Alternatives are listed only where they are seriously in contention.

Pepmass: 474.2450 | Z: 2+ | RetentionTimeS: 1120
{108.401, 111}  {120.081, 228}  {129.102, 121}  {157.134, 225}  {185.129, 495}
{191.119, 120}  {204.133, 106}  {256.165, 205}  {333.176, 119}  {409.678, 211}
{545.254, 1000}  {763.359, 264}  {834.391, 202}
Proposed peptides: {"LAAFPDEGK": 0.99}
Mods: none; Mass error: -0.6 ppm; Bonds covered: 6 of 8; From protein: Large ribosomal subunit protein uL24 (rplX, A0A4P9C847); Location: 28-36; Organism: Eubacterium maltosivorans; Precursor neutral mass: 946.475 Da; Termini: one end was not made by the enzyme; Residues the ladder does not order: P5-D6, G8-K9
Peak annotations: 545.254: y5; 185.129: b2; 763.359: y7; 120.081: imm(F); 157.134: a2; 256.165: b3; 834.391: y8; 129.102: y1-H2O; 333.176: y3; 204.133: y2

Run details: The sample was sourced from Eubacterium maltosivorans. Protease: trypsin. Fragment spectra were generated by HCD and measured on Orbitrap Exploris 480.